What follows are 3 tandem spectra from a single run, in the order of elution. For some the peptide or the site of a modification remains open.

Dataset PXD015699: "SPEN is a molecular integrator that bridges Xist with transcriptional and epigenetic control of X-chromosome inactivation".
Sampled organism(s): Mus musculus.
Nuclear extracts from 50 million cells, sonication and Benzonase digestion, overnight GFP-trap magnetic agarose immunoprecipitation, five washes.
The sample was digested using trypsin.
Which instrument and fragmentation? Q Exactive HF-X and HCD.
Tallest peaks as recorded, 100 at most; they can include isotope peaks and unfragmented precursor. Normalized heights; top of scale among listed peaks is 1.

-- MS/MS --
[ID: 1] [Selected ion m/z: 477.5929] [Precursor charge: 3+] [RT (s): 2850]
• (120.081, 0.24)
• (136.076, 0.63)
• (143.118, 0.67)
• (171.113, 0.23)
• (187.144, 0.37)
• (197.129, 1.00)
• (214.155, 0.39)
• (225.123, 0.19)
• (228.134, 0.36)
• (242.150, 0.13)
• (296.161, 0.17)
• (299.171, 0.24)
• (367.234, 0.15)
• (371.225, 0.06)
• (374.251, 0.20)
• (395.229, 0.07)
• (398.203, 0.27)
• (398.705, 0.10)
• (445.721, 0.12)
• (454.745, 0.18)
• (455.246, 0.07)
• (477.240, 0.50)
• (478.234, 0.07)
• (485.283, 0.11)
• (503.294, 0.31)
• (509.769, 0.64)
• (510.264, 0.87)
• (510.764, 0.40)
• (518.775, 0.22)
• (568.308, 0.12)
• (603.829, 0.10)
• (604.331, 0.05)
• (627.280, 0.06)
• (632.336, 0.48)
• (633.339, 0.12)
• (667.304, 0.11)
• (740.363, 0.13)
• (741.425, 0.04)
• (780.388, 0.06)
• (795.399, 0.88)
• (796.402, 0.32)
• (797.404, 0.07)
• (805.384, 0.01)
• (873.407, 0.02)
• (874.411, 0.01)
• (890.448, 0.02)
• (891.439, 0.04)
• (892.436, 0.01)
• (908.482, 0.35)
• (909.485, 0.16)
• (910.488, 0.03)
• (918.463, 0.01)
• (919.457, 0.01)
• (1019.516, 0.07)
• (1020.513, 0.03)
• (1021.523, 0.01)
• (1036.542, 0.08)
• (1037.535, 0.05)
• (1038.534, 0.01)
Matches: {"[-18.0106]-ELAVQIYEEARK": "fair, 75%"}
Precursor neutral mass: 1429.757 Da
Fragment assignments: 136.076 [imm(Y)], 143.118 [internal-AV-CO], 171.113 [internal-AV], 197.129 [a2], 214.155 [internal-QI-CO], 225.123 [b2], 228.134 [internal-VQ], 242.150 [internal-QI], 296.161 [b3], 299.171 [internal-AVQ], 367.234 [a4], 374.251 [y3], 395.229 [b4], 398.203 [y6^2+], 398.705 [y6^2+ isotope], 454.745 [y7^2+], 455.246 [y7^2+ isotope], 485.283 [y4-H2O], 503.294 [y4], 509.769 [y8-H2O^2+], 510.264 [y8-NH3^2+], 510.764 [y8-NH3^2+ isotope], 518.775 [y8^2+], 568.308 [y9^2+], 603.829 [y10^2+], 604.331 [y10^2+ isotope], 632.336 [y5], 633.339 [y5 isotope], 795.399 [y6], 796.402 [y6 isotope], 797.404 [y6 2nd isotope], 908.482 [y7], 909.485 [y7 isotope], 910.488 [y7 2nd isotope], 1019.516 [y8-NH3], 1020.513 [y8-NH3 isotope], 1021.523 [y8-NH3 2nd isotope], 1036.542 [y8]

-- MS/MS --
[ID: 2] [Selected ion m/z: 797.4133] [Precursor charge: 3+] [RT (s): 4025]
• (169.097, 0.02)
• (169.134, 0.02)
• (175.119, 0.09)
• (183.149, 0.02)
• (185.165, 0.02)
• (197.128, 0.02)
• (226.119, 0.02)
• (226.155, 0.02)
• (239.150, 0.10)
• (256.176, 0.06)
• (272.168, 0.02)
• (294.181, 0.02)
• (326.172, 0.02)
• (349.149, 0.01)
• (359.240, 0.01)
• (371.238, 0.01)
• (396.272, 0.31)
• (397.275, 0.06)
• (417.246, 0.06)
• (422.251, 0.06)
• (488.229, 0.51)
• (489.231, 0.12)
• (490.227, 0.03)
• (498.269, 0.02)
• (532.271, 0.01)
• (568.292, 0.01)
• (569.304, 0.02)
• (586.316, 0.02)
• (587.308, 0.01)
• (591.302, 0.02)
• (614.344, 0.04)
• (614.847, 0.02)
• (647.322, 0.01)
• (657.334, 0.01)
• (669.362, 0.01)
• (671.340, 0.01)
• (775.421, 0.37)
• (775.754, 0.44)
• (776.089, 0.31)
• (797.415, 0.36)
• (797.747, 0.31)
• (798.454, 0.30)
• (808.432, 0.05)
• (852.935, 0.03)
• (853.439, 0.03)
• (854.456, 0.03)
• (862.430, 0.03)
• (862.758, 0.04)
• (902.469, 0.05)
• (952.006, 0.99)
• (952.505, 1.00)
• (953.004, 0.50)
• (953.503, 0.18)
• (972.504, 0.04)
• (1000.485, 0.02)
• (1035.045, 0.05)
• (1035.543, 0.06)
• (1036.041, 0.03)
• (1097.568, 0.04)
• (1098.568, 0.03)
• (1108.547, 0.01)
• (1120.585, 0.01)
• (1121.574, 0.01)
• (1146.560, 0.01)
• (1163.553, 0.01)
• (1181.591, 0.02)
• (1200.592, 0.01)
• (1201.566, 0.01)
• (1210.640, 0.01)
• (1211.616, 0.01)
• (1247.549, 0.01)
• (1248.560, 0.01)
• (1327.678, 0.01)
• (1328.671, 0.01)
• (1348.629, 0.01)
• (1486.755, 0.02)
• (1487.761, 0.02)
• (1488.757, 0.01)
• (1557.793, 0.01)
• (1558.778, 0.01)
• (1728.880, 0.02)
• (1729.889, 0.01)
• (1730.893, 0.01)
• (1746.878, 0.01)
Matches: {"VRPC[+31.9898]VVYGGAEIGQQIRDLER": "tentative, 40%"}
Precursor neutral mass: 2389.218 Da
Fragment assignments: 175.119 [y1], 239.150 [b2-NH3], 256.176 [b2], 349.149 [internal-YGGA], 417.246 [y3], 488.229 [b4], 489.231 [b4 isotope], 532.271 [y4], 614.344 [y10^2+], 614.847 [y10^2+ isotope], 671.340 [y5-NH3], 797.415 [parent^3+], 797.747 [parent^3+ isotope], 852.935 [y15^2+], 853.439 [y15^2+ isotope], 902.469 [y16^2+], 952.006 [y17^2+], 952.505 [y17^2+ isotope], 953.004 [y17^2+ 2nd isotope], 953.503 [y17^2+ 3rd isotope], 1035.045 [b19-H2O^2+], 1035.543 [b19-H2O^2+ isotope], 1036.041 [b19-H2O^2+ 2nd isotope], 1097.568 [y9-NH3], 1098.568 [y9-NH3 isotope], 1163.553 [b11], 1210.640 [y10-NH3]

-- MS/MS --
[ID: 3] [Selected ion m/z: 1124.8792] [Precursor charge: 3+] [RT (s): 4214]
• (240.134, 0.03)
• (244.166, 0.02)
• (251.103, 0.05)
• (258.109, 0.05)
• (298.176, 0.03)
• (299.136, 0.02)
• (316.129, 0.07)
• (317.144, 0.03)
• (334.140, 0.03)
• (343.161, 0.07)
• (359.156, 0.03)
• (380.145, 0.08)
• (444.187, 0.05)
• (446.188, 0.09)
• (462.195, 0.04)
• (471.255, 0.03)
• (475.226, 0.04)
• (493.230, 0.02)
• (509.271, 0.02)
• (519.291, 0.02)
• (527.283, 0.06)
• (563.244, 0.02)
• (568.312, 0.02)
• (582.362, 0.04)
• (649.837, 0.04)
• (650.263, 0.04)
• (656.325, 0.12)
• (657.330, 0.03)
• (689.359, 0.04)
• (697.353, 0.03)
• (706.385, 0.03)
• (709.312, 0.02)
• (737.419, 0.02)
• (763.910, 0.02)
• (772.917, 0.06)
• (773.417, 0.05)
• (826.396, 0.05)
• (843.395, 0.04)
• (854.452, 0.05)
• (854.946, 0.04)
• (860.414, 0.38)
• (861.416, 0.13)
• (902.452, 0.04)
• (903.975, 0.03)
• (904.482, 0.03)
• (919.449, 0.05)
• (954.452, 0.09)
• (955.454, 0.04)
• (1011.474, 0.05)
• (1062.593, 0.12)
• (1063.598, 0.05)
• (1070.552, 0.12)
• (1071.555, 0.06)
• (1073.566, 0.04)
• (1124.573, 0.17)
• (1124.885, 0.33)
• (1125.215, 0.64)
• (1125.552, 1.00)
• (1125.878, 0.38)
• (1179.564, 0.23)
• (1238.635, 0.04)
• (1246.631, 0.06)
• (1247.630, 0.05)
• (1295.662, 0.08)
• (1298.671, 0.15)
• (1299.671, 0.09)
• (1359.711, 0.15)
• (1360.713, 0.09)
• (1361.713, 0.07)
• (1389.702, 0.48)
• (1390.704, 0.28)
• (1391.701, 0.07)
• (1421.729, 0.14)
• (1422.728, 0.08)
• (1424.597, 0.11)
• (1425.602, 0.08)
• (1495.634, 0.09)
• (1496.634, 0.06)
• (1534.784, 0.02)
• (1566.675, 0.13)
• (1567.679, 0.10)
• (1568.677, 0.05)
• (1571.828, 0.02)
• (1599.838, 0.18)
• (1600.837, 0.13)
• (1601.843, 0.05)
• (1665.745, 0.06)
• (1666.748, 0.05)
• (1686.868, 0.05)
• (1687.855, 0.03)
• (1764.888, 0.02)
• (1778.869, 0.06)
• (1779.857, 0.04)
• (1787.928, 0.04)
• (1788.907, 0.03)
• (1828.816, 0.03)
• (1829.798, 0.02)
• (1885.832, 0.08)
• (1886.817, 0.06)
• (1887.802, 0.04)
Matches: {"TVSLRSEETVSGLKGYVAAGTCLM[+15.9949]QGE[-18.0106]EVTCR": "speculative, 10%", "TVSLRSEETVSGLKGYVAAGTCLM[+15.9949]QGEE[-18.0106]VTCR": "speculative, 10%", "TVSLRSEETVSGLKGYVAAGTCLM[+15.9949]QGEEVT[-18.0106]CR": "speculative, 10%", "TVSLRSEETVSGLKGYVAAGT[-18.0106]CLM[+15.9949]QGEEVTCR": "speculative, 5%"}
These differ only in where the modification sits.
Precursor neutral mass: 3371.616 Da
Fragment assignments (best match): 763.910 [b15-H2O^2+], 772.917 [b15^2+], 773.417 [b15^2+ isotope], 854.452 [b16^2+], 854.946 [b16^2+ isotope], 902.452 [b8], 903.975 [b17^2+], 904.482 [b17^2+ isotope], 1124.885 [parent^3+], 1125.215 [parent^3+ isotope], 1125.552 [parent^3+ 2nd isotope], 1125.878 [parent^3+ 3rd isotope], 1246.631 [b12], 1247.630 [b12 isotope], 1359.711 [b13], 1360.713 [b13 isotope], 1361.713 [b13 2nd isotope], 1424.597 [y13], 1425.602 [y13 isotope], 1495.634 [y14], 1496.634 [y14 isotope], 1566.675 [y15], 1567.679 [y15 isotope], 1568.677 [y15 2nd isotope], 1665.745 [y16], 1666.748 [y16 isotope], 1828.816 [y17], 1885.832 [y18]